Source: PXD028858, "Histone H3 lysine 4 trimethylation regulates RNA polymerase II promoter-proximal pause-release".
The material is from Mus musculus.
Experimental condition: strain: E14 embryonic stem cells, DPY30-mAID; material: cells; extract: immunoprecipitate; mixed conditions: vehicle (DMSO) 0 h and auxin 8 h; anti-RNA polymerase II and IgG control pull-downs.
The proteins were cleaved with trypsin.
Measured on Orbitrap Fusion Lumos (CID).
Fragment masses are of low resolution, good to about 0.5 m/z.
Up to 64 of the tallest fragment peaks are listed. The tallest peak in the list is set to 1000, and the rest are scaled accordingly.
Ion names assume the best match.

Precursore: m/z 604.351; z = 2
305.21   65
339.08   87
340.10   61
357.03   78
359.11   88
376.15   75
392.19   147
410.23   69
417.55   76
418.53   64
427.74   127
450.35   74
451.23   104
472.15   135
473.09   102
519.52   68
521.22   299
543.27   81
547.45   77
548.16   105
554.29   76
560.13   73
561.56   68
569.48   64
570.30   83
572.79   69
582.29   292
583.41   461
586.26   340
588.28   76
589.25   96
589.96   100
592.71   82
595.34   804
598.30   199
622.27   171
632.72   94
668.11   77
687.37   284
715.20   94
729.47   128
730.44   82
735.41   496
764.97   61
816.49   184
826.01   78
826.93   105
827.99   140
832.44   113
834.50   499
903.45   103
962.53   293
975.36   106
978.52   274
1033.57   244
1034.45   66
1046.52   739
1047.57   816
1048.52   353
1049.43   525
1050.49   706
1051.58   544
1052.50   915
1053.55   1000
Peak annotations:
- y5, 586.26
- y6 +T, 687.37
- b1 +[+304.2071]-S, 392.19
- b2 +E, 521.22
- b3 +T, 622.27
- b4 +L, 735.41
- b5 +V, 834.50
- b6 +Q, 962.53
- b7 +A, 1033.57
- y7 or b5-H2O, 816.49
- precursor-H2O++, 595.34
- b7 isotope, 1034.45
ID: [+304.2071]-SETLVQAR (99%)
Elemental formula: C45[13C]7H91N13[15N]2O17 | Backbone bonds with an ion: 7 of 7 | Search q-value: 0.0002 | Source protein: POU domain, class 5, transcription factor 1 (Pou5f1, P20263) | Taxon: Mus musculus | Measured neutral mass: 1206.687 Da | Order taken from the database: none